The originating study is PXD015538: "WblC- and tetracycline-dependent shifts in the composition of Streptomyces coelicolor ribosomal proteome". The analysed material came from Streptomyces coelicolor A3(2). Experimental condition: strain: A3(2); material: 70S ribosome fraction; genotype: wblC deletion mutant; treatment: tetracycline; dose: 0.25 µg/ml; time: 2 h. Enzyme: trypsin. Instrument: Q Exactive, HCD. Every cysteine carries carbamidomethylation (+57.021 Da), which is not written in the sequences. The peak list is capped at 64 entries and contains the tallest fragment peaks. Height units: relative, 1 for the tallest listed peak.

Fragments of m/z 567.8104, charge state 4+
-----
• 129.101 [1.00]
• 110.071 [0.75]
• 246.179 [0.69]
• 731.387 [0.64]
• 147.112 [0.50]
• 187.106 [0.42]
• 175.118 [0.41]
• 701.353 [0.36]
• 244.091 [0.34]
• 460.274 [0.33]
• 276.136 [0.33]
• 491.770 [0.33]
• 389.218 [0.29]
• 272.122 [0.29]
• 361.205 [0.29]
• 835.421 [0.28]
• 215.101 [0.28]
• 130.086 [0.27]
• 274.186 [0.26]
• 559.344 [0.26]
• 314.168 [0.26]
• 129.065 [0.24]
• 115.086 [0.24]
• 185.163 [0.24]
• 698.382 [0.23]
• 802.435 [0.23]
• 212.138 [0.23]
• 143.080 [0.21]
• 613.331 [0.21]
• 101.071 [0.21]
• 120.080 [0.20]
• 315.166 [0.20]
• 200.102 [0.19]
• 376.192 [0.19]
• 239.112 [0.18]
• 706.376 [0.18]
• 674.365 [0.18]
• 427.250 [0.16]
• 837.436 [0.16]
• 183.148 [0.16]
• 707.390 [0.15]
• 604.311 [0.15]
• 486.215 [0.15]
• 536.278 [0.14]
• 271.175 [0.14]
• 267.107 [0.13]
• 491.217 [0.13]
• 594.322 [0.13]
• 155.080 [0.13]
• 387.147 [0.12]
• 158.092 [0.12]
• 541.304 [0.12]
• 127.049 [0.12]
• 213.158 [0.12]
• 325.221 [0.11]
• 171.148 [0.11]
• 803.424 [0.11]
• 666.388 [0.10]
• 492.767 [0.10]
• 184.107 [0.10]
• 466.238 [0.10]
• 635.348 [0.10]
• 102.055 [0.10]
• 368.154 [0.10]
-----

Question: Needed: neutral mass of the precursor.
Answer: 2267.212 Da, from (m/z − 1.00728) × 4.

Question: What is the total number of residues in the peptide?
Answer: 22 residues long.

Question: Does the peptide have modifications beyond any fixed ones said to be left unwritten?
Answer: Yes, oxidation on M1.

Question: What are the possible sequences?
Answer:
1. M(ox)KIILTHEVSGLGAAGDVVDVK, 0.99

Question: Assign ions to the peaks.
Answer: internal-GA-CO = 101.071 | Imm-E = 102.055 | Imm-H = 110.071 | internal-AA-CO = 115.086 | internal-GA = 129.065 | y1-H2O = 129.101 | y1-NH3 = 130.086 | internal-AA = 143.080 | y1 = 147.112 | internal-VS = 187.106 | internal-GAA = 200.102 | b2-CH4SO = 212.138 | internal-DV = 215.101 | internal-TH = 239.112 | internal-AGD = 244.091 | y2 = 246.179 | internal-HE = 267.107 | internal-GDV = 272.122 | b2 = 276.136 | internal-DVV = 314.168 | internal-SGLG = 315.166 | b3-CH4SO = 325.221 | y3 = 361.205 | internal-THE = 368.154 | b3 = 389.218 | b7++ = 427.250 | y4 = 460.274 | b8++ = 491.770 | b9++ = 541.304 | y5 = 559.344 | b11++ = 613.331 | y6 = 674.365 | b13++ = 698.382 | y7 = 731.387

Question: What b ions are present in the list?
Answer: b2, b3, b7, b8, b9, b11 and b13.